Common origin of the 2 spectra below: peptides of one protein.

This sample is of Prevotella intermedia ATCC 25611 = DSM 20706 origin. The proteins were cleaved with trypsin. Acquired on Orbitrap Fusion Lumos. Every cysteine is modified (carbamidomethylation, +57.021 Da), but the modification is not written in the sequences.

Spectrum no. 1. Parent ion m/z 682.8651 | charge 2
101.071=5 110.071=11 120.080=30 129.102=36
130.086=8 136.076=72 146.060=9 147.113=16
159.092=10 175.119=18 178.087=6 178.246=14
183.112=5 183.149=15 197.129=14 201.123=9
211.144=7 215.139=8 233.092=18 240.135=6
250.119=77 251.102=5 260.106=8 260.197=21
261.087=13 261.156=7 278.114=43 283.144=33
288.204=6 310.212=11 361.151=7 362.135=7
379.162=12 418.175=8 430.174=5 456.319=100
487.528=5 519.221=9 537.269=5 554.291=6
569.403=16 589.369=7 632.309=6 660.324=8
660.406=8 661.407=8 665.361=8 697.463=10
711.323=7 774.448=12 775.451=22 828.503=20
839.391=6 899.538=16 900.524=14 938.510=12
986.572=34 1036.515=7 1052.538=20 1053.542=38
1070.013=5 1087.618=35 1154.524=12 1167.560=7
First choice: NYTSAMQIPVLK (0.99)
Fragment assignments: 147.113 [y_1], 260.197 [y_2], 456.319 [y_4], 569.403 [y_5], 697.463 [y_6], 828.503 [y_7], 899.538 [y_8], 986.572 [y_9], 1087.618 [y_10], 278.114 [b_2], 379.162 [b_3], 129.102 [y_1-H2O], 130.086 [y_1-NH3], 260.106 [b_2-H2O], 261.087 [b_2-NH3], 361.151 [b_3-H2O], 362.135 [b_3-NH3], 519.221 [b_5-H2O], 250.119 [a_2], 183.149 [int IP-CO], 197.129 [int PV], 211.144 [int IP], 310.212 [int IPV], 418.175 [int SAMQ], 101.071 [Imm-Q], 136.076 [Imm-Y]

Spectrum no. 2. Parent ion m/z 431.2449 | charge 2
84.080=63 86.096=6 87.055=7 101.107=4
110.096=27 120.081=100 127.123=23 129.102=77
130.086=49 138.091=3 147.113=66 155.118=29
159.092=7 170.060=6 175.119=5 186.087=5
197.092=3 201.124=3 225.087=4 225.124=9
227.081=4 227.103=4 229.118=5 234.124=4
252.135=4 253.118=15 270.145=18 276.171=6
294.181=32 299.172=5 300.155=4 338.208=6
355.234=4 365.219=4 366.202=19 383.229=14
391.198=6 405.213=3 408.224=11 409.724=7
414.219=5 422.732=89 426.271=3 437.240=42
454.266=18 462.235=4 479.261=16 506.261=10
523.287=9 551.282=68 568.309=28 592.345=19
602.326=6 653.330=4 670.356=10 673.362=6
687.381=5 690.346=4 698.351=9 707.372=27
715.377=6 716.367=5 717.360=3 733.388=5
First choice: [Delta:H(2)C(2)]-KDIANFK (0.90)
Fragment assignments: 147.113 [y_1], 294.181 [y_2], 408.224 [y_3], 479.261 [y_4], 592.345 [y_5], 707.372 [y_6], 155.118 [b_1], 270.145 [b_2], 383.229 [b_3], 454.266 [b_4], 568.309 [b_5], 715.377 [b_6], 129.102 [y_1-H2O], 130.086 [y_1-NH3], 276.171 [y_2-H2O], 391.198 [y_3-NH3], 462.235 [y_4-NH3], 690.346 [y_6-NH3], 252.135 [b_2-H2O], 253.118 [b_2-NH3], 365.219 [b_3-H2O], 366.202 [b_3-NH3], 437.240 [b_4-NH3], 551.282 [b_5-NH3], 698.351 [b_6-NH3], 127.123 [a_1], 355.234 [a_3], 426.271 [a_4], 687.381 [a_6], 422.732 [precursor-NH3++], 186.087 [int AN], 201.124 [int DI-CO], 229.118 [int DI], 299.172 [int IAN], 300.155 [int DIA], 84.080 [Imm-K-NH3], 86.096 [Imm-L/I], 87.055 [Imm-N], 101.107 [Imm-K], 120.081 [Imm-F]

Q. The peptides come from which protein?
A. Large ribosomal subunit protein uL5 (rplE, A0A0H5B2S4).

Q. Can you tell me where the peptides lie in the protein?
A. NYTSAMQIPVLK (23-34), KDIANFK (74-80).

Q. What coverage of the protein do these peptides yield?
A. Covered: 19 of 184 residues = 10%.